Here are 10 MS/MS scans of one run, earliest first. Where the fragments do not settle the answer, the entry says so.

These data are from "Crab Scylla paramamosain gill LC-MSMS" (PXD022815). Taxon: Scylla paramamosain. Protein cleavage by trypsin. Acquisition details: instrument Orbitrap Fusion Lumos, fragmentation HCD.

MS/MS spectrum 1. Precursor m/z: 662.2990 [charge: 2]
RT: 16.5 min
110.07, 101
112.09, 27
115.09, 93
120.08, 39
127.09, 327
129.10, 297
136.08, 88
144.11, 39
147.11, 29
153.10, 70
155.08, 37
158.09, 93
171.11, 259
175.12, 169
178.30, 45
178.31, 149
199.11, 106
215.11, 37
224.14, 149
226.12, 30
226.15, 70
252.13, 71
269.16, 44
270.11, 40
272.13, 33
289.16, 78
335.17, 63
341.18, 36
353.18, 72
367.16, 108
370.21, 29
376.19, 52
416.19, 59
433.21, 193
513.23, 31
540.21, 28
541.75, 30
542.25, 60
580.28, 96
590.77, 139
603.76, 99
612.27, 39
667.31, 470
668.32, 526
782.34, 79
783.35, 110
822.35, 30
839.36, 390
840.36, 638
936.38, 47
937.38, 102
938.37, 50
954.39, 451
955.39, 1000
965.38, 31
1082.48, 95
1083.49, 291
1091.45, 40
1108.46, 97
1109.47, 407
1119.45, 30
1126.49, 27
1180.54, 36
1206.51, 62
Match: TPK[+43.0058]DGDSFGSGGR, probability 50%; else [+43.0058]-TPKDGDSFGSGGR, probability 35%
The doubt is over which residue is modified.
Protein match: RanBP2-type domain-containing protein (O3P69_004915, A0AAW0UFL2)
What each peak is, assuming the first:
110.07, 101 <unknown>
112.09, 27 <immonium R-NH3>
115.09, 93 <unknown>
120.08, 39 <immonium F>
127.09, 327 <unknown>
129.10, 297 <unknown>
136.08, 88 <unknown>
144.11, 39 <unknown>
147.11, 29 <unknown>
153.10, 70 <unknown>
155.08, 37 <unknown>
158.09, 93 <y1-NH3>
171.11, 259 <a2>
175.12, 169 <y1>
178.30, 45 <unknown>
178.31, 149 <unknown>
199.11, 106 <b2>
215.11, 37 <y2-NH3>
224.14, 149 <unknown>
226.12, 30 <unknown>
226.15, 70 <unknown>
252.13, 71 <unknown>
269.16, 44 <unknown>
270.11, 40 <unknown>
272.13, 33 <y3-NH3>
289.16, 78 <y3>
335.17, 63 <unknown>
341.18, 36 <unknown>
353.18, 72 <b3-NH3>
367.16, 108 <unknown>
370.21, 29 <b3>
376.19, 52 <y4>
416.19, 59 <y5-NH3>
433.21, 193 <y5>
513.23, 31 <unknown>
540.21, 28 <unknown>
541.75, 30 <unknown>
542.25, 60 <unknown>
580.28, 96 <y6>
590.77, 139 <unknown>
603.76, 99 <unknown>
612.27, 39 <unknown>
667.31, 470 <y7>
668.32, 526 <unknown>
782.34, 79 <y8>
783.35, 110 <unknown>
822.35, 30 <unknown>
839.36, 390 <y9>
840.36, 638 <unknown>
936.38, 47 <y10-H2O>
937.38, 102 <unknown>
938.37, 50 <unknown>
954.39, 451 <y10>
955.39, 1000 <unknown>
965.38, 31 <unknown>
1082.48, 95 <unknown>
1083.49, 291 <unknown>
1091.45, 40 <unknown>
1108.46, 97 <y11-NH3>
1109.47, 407 <unknown>
1119.45, 30 <unknown>
1126.49, 27 <unknown>
1180.54, 36 <unknown>
1206.51, 62 <unknown>

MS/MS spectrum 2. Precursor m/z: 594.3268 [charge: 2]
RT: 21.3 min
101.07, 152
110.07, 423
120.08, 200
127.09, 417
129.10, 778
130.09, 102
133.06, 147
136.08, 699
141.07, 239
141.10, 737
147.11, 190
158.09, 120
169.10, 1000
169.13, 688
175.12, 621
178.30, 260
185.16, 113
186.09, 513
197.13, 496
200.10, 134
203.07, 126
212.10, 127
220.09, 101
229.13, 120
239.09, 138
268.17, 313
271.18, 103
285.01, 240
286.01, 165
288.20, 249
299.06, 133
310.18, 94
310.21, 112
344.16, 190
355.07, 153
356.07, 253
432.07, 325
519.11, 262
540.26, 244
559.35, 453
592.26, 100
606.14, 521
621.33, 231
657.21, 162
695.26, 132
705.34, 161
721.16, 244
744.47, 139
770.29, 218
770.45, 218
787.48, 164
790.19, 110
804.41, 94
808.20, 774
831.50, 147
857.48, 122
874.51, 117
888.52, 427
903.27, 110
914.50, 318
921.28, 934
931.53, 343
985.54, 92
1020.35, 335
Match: GGAAGSGK[+43.0058]SAILR, probability 90%
Chemical formula: C48H86N18O17
Backbone bonds with an ion: 7 of 12
What each peak is:
101.07, 152 <unknown>
110.07, 423 <unknown>
120.08, 200 <unknown>
127.09, 417 <unknown>
129.10, 778 <unknown>
130.09, 102 <unknown>
133.06, 147 <unknown>
136.08, 699 <unknown>
141.07, 239 <unknown>
141.10, 737 <unknown>
147.11, 190 <unknown>
158.09, 120 <a3>
169.10, 1000 <unknown>
169.13, 688 <unknown>
175.12, 621 <y1>
178.30, 260 <unknown>
185.16, 113 <unknown>
186.09, 513 <b3>
197.13, 496 <unknown>
200.10, 134 <unknown>
203.07, 126 <unknown>
212.10, 127 <unknown>
220.09, 101 <unknown>
229.13, 120 <unknown>
239.09, 138 <unknown>
268.17, 313 <unknown>
271.18, 103 <y2-NH3>
285.01, 240 <unknown>
286.01, 165 <unknown>
288.20, 249 <y2>
299.06, 133 <unknown>
310.18, 94 <unknown>
310.21, 112 <unknown>
344.16, 190 <unknown>
355.07, 153 <unknown>
356.07, 253 <unknown>
432.07, 325 <unknown>
519.11, 262 <unknown>
540.26, 244 <unknown>
559.35, 453 <y5>
592.26, 100 <unknown>
606.14, 521 <unknown>
621.33, 231 <unknown>
657.21, 162 <unknown>
695.26, 132 <unknown>
705.34, 161 <unknown>
721.16, 244 <unknown>
744.47, 139 <unknown>
770.29, 218 <unknown>
770.45, 218 <y7-NH3>
787.48, 164 <y7>
790.19, 110 <unknown>
804.41, 94 <unknown>
808.20, 774 <unknown>
831.50, 147 <unknown>
857.48, 122 <y8-NH3>
874.51, 117 <y8>
888.52, 427 <unknown>
903.27, 110 <unknown>
914.50, 318 <y9-NH3>
921.28, 934 <unknown>
931.53, 343 <y9>
985.54, 92 <y10-NH3>
1020.35, 335 <unknown>

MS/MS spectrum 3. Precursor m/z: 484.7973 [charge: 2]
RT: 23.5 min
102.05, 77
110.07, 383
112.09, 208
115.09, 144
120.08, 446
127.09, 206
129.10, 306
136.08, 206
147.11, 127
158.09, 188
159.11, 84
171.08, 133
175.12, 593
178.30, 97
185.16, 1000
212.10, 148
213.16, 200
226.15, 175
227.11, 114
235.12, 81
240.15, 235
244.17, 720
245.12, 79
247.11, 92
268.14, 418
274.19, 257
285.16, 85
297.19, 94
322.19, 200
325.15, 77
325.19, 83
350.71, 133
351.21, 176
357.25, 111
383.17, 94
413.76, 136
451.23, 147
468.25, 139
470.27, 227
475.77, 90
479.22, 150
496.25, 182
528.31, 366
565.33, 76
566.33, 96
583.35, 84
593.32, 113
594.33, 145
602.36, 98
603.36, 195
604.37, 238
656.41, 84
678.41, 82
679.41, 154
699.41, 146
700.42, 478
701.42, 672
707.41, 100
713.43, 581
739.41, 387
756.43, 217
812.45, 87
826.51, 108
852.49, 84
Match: VLGK[+43.0058]GNLPK, probability 80%; else [+43.0058]-VLGKGNLPK, probability 5%
The doubt is over which residue is modified.
Protein match: Large ribosomal subunit protein uL15 (O3P69_018007, A0AAW0TIC2)
What each peak is, assuming the first:
102.05, 77 <unknown>
110.07, 383 <unknown>
112.09, 208 <unknown>
115.09, 144 <unknown>
120.08, 446 <unknown>
127.09, 206 <unknown>
129.10, 306 <y1-H2O>
136.08, 206 <unknown>
147.11, 127 <y1>
158.09, 188 <unknown>
159.11, 84 <unknown>
171.08, 133 <unknown>
175.12, 593 <unknown>
178.30, 97 <unknown>
185.16, 1000 <a2>
212.10, 148 <unknown>
213.16, 200 <b2>
226.15, 175 <y2-H2O>
227.11, 114 <unknown>
235.12, 81 <unknown>
240.15, 235 <unknown>
244.17, 720 <y2>
245.12, 79 <unknown>
247.11, 92 <unknown>
268.14, 418 <unknown>
274.19, 257 <unknown>
285.16, 85 <int GNL>
297.19, 94 <unknown>
322.19, 200 <unknown>
325.15, 77 <unknown>
325.19, 83 <int NLP>
350.71, 133 <unknown>
351.21, 176 <unknown>
357.25, 111 <y3>
383.17, 94 <unknown>
413.76, 136 <unknown>
451.23, 147 <unknown>
468.25, 139 <unknown>
470.27, 227 <unknown>
475.77, 90 <unknown>
479.22, 150 <unknown>
496.25, 182 <unknown>
528.31, 366 <y5>
565.33, 76 <unknown>
566.33, 96 <unknown>
583.35, 84 <unknown>
593.32, 113 <unknown>
594.33, 145 <unknown>
602.36, 98 <unknown>
603.36, 195 <unknown>
604.37, 238 <unknown>
656.41, 84 <unknown>
678.41, 82 <unknown>
679.41, 154 <unknown>
699.41, 146 <y6>
700.42, 478 <unknown>
701.42, 672 <unknown>
707.41, 100 <unknown>
713.43, 581 <unknown>
739.41, 387 <y7-NH3>
756.43, 217 <y7>
812.45, 87 <unknown>
826.51, 108 <unknown>
852.49, 84 <y8-NH3>

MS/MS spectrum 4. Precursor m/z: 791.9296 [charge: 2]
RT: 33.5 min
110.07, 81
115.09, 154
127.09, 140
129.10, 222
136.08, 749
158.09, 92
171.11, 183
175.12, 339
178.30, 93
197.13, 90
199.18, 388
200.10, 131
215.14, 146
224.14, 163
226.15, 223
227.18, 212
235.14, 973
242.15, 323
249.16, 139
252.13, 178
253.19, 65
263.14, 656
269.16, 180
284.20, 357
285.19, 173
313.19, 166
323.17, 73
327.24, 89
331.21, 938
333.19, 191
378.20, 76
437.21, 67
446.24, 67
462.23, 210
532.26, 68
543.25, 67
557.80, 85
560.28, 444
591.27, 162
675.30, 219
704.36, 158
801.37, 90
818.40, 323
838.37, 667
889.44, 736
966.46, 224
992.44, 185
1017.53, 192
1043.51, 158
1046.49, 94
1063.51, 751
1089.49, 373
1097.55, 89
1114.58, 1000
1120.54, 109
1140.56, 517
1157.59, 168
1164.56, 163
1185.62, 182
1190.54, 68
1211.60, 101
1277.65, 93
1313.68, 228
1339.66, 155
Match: unassigned

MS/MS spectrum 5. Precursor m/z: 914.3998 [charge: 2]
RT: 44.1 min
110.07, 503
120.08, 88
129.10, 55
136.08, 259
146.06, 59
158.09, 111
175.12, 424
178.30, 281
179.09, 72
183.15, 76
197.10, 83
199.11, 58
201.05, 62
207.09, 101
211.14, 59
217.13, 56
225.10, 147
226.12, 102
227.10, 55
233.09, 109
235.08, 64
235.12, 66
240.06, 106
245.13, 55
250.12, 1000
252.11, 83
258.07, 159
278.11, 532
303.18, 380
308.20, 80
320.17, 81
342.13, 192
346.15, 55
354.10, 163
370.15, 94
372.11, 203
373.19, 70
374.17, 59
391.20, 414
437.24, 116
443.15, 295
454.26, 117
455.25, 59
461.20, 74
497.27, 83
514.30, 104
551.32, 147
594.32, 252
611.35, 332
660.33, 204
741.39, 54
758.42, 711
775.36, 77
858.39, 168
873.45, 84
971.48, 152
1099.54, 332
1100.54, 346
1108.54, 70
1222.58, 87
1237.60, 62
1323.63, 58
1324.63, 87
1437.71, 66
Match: [+27.9949]-DGGNAVNHLM[+15.9949]DELDAGR, probability 85%; else none of these, probability 15%
Chemical formula: C72H114N24O30S
Backbone bonds with an ion: 8 of 16
What each peak is:
110.07, 503 <immonium H>
120.08, 88 <unknown>
129.10, 55 <unknown>
136.08, 259 <unknown>
146.06, 59 <unknown>
158.09, 111 <y1-NH3>
175.12, 424 <y1>
178.30, 281 <unknown>
179.09, 72 <unknown>
183.15, 76 <unknown>
197.10, 83 <unknown>
199.11, 58 <unknown>
201.05, 62 <b2>
207.09, 101 <unknown>
211.14, 59 <unknown>
217.13, 56 <unknown>
225.10, 147 <unknown>
226.12, 102 <unknown>
227.10, 55 <unknown>
233.09, 109 <unknown>
235.08, 64 <unknown>
235.12, 66 <unknown>
240.06, 106 <b3-H2O>
245.13, 55 <unknown>
250.12, 1000 <unknown>
252.11, 83 <unknown>
258.07, 159 <b3>
278.11, 532 <unknown>
303.18, 380 <y3>
308.20, 80 <unknown>
320.17, 81 <unknown>
342.13, 192 <unknown>
346.15, 55 <unknown>
354.10, 163 <b4-H2O>
370.15, 94 <unknown>
372.11, 203 <b4>
373.19, 70 <unknown>
374.17, 59 <unknown>
391.20, 414 <unknown>
437.24, 116 <unknown>
443.15, 295 <b5>
454.26, 117 <unknown>
455.25, 59 <unknown>
461.20, 74 <unknown>
497.27, 83 <unknown>
514.30, 104 <unknown>
551.32, 147 <unknown>
594.32, 252 <unknown>
611.35, 332 <unknown>
660.33, 204 <y6>
741.39, 54 <unknown>
758.42, 711 <unknown>
775.36, 77 <y7>
858.39, 168 <y8-CH4SO>
873.45, 84 <unknown>
971.48, 152 <y9-CH4SO>
1099.54, 332 <unknown>
1100.54, 346 <unknown>
1108.54, 70 <y10-CH4SO>
1222.58, 87 <y11-CH4SO>
1237.60, 62 <unknown>
1323.63, 58 <unknown>
1324.63, 87 <unknown>
1437.71, 66 <unknown>

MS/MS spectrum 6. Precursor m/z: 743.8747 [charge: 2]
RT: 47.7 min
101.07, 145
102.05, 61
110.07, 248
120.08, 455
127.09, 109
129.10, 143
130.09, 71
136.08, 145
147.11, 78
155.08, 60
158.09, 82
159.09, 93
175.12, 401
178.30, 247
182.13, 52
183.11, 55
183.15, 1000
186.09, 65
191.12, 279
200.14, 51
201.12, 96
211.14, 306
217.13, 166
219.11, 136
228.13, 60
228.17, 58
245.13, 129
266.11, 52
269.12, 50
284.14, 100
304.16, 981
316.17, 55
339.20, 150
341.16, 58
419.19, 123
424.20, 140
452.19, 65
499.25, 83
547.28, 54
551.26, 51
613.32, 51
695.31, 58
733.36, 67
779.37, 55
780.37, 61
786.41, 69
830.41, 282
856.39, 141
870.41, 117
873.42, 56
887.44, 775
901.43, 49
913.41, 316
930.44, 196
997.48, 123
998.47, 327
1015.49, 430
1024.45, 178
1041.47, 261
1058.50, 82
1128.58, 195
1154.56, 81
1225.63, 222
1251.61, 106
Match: unknown

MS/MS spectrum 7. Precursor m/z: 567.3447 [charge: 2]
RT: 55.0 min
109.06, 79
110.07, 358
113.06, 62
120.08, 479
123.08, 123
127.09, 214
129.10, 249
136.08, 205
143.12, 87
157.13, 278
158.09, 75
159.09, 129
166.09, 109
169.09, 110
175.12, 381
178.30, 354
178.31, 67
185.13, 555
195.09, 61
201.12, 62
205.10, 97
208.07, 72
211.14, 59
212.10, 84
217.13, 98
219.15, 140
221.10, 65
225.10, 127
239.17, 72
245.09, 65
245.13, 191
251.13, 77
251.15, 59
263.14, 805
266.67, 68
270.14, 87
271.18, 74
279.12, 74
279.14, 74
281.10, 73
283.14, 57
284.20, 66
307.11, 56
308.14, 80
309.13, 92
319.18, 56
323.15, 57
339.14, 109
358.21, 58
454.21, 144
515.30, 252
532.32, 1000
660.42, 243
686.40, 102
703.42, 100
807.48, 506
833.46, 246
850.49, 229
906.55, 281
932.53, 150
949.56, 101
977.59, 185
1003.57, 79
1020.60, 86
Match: IAVFK[+43.0058]PFLR, probability 90%
Chemical formula: C56H88N14O11
Backbone bonds with an ion: 6 of 8
Protein match: Single-stranded DNA-binding protein, mitochondrial (O3P69_001634, A0AAW0UZR4)
What each peak is:
109.06, 79 <unknown>
110.07, 358 <unknown>
113.06, 62 <unknown>
120.08, 479 <immonium F>
123.08, 123 <unknown>
127.09, 214 <unknown>
129.10, 249 <unknown>
136.08, 205 <unknown>
143.12, 87 <unknown>
157.13, 278 <a2>
158.09, 75 <y1-NH3>
159.09, 129 <unknown>
166.09, 109 <unknown>
169.09, 110 <unknown>
175.12, 381 <y1>
178.30, 354 <unknown>
178.31, 67 <unknown>
185.13, 555 <b2>
195.09, 61 <unknown>
201.12, 62 <unknown>
205.10, 97 <unknown>
208.07, 72 <unknown>
211.14, 59 <unknown>
212.10, 84 <unknown>
217.13, 98 <unknown>
219.15, 140 <unknown>
221.10, 65 <unknown>
225.10, 127 <unknown>
239.17, 72 <unknown>
245.09, 65 <unknown>
245.13, 191 <unknown>
251.13, 77 <unknown>
251.15, 59 <unknown>
263.14, 805 <unknown>
266.67, 68 <y4++>
270.14, 87 <unknown>
271.18, 74 <y2-NH3>
279.12, 74 <unknown>
279.14, 74 <unknown>
281.10, 73 <unknown>
283.14, 57 <unknown>
284.20, 66 <b3>
307.11, 56 <unknown>
308.14, 80 <unknown>
309.13, 92 <unknown>
319.18, 56 <unknown>
323.15, 57 <unknown>
339.14, 109 <unknown>
358.21, 58 <int PFL>
454.21, 144 <unknown>
515.30, 252 <y4-NH3>
532.32, 1000 <y4>
660.42, 243 <unknown>
686.40, 102 <y5-NH3>
703.42, 100 <y5>
807.48, 506 <unknown>
833.46, 246 <y6-NH3>
850.49, 229 <y6>
906.55, 281 <unknown>
932.53, 150 <y7-NH3>
949.56, 101 <y7>
977.59, 185 <unknown>
1003.57, 79 <y8-NH3>
1020.60, 86 <y8>

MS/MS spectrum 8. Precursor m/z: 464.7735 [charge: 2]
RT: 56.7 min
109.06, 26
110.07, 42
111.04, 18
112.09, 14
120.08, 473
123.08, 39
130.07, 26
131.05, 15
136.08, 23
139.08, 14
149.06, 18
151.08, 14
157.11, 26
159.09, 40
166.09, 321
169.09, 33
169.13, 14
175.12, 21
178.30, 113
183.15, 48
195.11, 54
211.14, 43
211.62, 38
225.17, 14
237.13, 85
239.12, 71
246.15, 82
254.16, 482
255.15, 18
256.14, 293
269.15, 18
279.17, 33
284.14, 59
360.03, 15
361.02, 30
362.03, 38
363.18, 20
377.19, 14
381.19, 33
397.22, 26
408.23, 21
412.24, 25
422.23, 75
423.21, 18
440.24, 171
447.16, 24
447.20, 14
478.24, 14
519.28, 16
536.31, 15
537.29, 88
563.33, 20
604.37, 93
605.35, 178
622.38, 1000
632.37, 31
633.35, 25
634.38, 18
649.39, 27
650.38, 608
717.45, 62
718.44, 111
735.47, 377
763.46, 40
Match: RPWPLIF, probability 95%
Chemical formula: C48H69N11O8
Backbone bonds with an ion: 5 of 6
Protein match: MICOS complex subunit MIC10 (O3P69_007254, A0AAW0V291)
Peptide ends: one end was not made by the enzyme
What each peak is:
109.06, 26 <unknown>
110.07, 42 <unknown>
111.04, 18 <unknown>
112.09, 14 <immonium R-NH3>
120.08, 473 <immonium F>
123.08, 39 <unknown>
130.07, 26 <unknown>
131.05, 15 <unknown>
136.08, 23 <unknown>
139.08, 14 <unknown>
149.06, 18 <unknown>
151.08, 14 <unknown>
157.11, 26 <unknown>
159.09, 40 <immonium W>
166.09, 321 <y1>
169.09, 33 <unknown>
169.13, 14 <unknown>
175.12, 21 <unknown>
178.30, 113 <unknown>
183.15, 48 <int PL-CO>
195.11, 54 <unknown>
211.14, 43 <int PL>
211.62, 38 <unknown>
225.17, 14 <unknown>
237.13, 85 <b2-NH3>
239.12, 71 <unknown>
246.15, 82 <unknown>
254.16, 482 <b2>
255.15, 18 <unknown>
256.14, 293 <int PW-CO>
269.15, 18 <b4++>
279.17, 33 <y2>
284.14, 59 <int PW>
360.03, 15 <unknown>
361.02, 30 <unknown>
362.03, 38 <unknown>
363.18, 20 <unknown>
377.19, 14 <unknown>
381.19, 33 <int PWP>
397.22, 26 <int WPL>
408.23, 21 <unknown>
412.24, 25 <a3>
422.23, 75 <b3-H2O>
423.21, 18 <b3-NH3>
440.24, 171 <b3>
447.16, 24 <unknown>
447.20, 14 <unknown>
478.24, 14 <unknown>
519.28, 16 <b4-H2O>
536.31, 15 <unknown>
537.29, 88 <b4>
563.33, 20 <unknown>
604.37, 93 <unknown>
605.35, 178 <unknown>
622.38, 1000 <a5>
632.37, 31 <b5-H2O>
633.35, 25 <b5-NH3>
634.38, 18 <unknown>
649.39, 27 <unknown>
650.38, 608 <b5>
717.45, 62 <unknown>
718.44, 111 <unknown>
735.47, 377 <a6>
763.46, 40 <b6>

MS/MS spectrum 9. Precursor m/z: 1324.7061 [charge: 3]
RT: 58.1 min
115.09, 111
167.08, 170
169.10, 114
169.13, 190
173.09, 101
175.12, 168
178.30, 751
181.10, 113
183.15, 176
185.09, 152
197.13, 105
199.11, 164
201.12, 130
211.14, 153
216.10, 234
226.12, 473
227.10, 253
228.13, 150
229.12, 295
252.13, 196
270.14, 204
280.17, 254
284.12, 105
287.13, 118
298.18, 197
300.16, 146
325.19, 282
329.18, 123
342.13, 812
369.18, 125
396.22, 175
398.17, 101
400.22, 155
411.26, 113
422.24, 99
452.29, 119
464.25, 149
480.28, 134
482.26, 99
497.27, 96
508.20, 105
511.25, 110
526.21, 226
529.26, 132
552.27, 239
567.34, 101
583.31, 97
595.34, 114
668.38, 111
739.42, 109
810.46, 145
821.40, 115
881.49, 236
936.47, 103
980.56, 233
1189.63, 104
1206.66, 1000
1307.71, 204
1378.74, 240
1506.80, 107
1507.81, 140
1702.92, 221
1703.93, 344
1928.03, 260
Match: VEATNLPTAPLPEDPSPSLLPQPVQATPEVAAATAAHLR with an M+2 precursor, probability 90%
Chemical formula: C176H285N47O57
Backbone bonds with an ion: 15 of 38
Protein match: separase (O3P69_008877, A0AAW0TS28)
What each peak is:
115.09, 111 <unknown>
167.08, 170 <unknown>
169.10, 114 <unknown>
169.13, 190 <unknown>
173.09, 101 <unknown>
175.12, 168 <y1>
178.30, 751 <unknown>
181.10, 113 <unknown>
183.15, 176 <unknown>
185.09, 152 <unknown>
197.13, 105 <unknown>
199.11, 164 <unknown>
201.12, 130 <a2>
211.14, 153 <unknown>
216.10, 234 <unknown>
226.12, 473 <unknown>
227.10, 253 <unknown>
228.13, 150 <unknown>
229.12, 295 <b2>
252.13, 196 <int PTA-H2O>
270.14, 204 <int PTA>
280.17, 254 <int PSL-H2O>
284.12, 105 <unknown>
287.13, 118 <int ATN>
298.18, 197 <int PSL>
300.16, 146 <b3>
325.19, 282 <int NLP>
329.18, 123 <int TNL>
342.13, 812 <int PED>
369.18, 125 <int PSPS>
396.22, 175 <int PVQA>
398.17, 101 <unknown>
400.22, 155 <int ATNL>
411.26, 113 <int PSLL>
422.24, 99 <int PQPV>
452.29, 119 <int LLPQ>
464.25, 149 <unknown>
480.28, 134 <int PTAPL>
482.26, 99 <int PSPSL>
497.27, 96 <int PVQAT>
508.20, 105 <unknown>
511.25, 110 <unknown>
526.21, 226 <int PEDPS>
529.26, 132 <unknown>
552.27, 239 <int PLPED>
567.34, 101 <y5>
583.31, 97 <unknown>
595.34, 114 <int PSPSLL>
668.38, 111 <y6>
739.42, 109 <y7>
810.46, 145 <y8>
821.40, 115 <unknown>
881.49, 236 <y9>
936.47, 103 <unknown>
980.56, 233 <y10>
1189.63, 104 <y12-NH3>
1206.66, 1000 <y12>
1307.71, 204 <y13>
1378.74, 240 <y14>
1506.80, 107 <y15>
1507.81, 140 <y15 M+1>
1702.92, 221 <y17>
1703.93, 344 <y17 M+1>
1928.03, 260 <y19>

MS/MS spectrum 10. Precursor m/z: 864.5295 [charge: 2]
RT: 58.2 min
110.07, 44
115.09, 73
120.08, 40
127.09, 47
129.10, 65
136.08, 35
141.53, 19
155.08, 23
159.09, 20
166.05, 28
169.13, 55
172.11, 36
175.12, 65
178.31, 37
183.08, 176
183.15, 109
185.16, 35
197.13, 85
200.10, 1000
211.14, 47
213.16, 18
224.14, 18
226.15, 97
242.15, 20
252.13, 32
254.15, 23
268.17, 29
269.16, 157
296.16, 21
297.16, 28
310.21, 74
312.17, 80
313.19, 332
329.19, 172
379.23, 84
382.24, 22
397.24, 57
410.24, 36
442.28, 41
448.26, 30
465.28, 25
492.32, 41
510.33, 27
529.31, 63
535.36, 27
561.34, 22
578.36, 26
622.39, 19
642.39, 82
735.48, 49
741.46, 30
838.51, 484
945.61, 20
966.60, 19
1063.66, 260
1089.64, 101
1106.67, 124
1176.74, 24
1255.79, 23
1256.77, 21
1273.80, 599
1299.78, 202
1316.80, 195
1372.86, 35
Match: AQLVPIPK[+43.0058]PVLSIPGR, probability 70%; else none of these, probability 30%
What each peak is:
110.07, 44 <unknown>
115.09, 73 <unknown>
120.08, 40 <unknown>
127.09, 47 <int PG-CO>
129.10, 65 <unknown>
136.08, 35 <unknown>
141.53, 19 <unknown>
155.08, 23 <int PG>
159.09, 20 <unknown>
166.05, 28 <unknown>
169.13, 55 <int VP-CO>
172.11, 36 <a2>
175.12, 65 <y1>
178.31, 37 <unknown>
183.08, 176 <b2-NH3>
183.15, 109 <int PI-CO>
185.16, 35 <int LV-CO>
197.13, 85 <int VP>
200.10, 1000 <b2>
211.14, 47 <int PI>
213.16, 18 <int LV>
224.14, 18 <unknown>
226.15, 97 <unknown>
242.15, 20 <int QL>
252.13, 32 <unknown>
254.15, 23 <unknown>
268.17, 29 <int IPG>
269.16, 157 <int PK[+43.0058]>
296.16, 21 <b3-NH3>
297.16, 28 <unknown>
310.21, 74 <int LVP>
312.17, 80 <y3-NH3>
313.19, 332 <b3>
329.19, 172 <y3>
379.23, 84 <unknown>
382.24, 22 <int IPK[+43.0058]>
397.24, 57 <int PVLS>
410.24, 36 <unknown>
442.28, 41 <y4>
448.26, 30 <unknown>
465.28, 25 <int PK[+43.0058]PV>
492.32, 41 <unknown>
510.33, 27 <int PVLSI>
529.31, 63 <y5>
535.36, 27 <unknown>
561.34, 22 <unknown>
578.36, 26 <int PK[+43.0058]PVL>
622.39, 19 <b6>
642.39, 82 <y6>
735.48, 49 <unknown>
741.46, 30 <y7>
838.51, 484 <y8>
945.61, 20 <unknown>
966.60, 19 <unknown>
1063.66, 260 <unknown>
1089.64, 101 <y10-NH3>
1106.67, 124 <y10>
1176.74, 24 <unknown>
1255.79, 23 <unknown>
1256.77, 21 <unknown>
1273.80, 599 <unknown>
1299.78, 202 <y12-NH3>
1316.80, 195 <y12>
1372.86, 35 <unknown>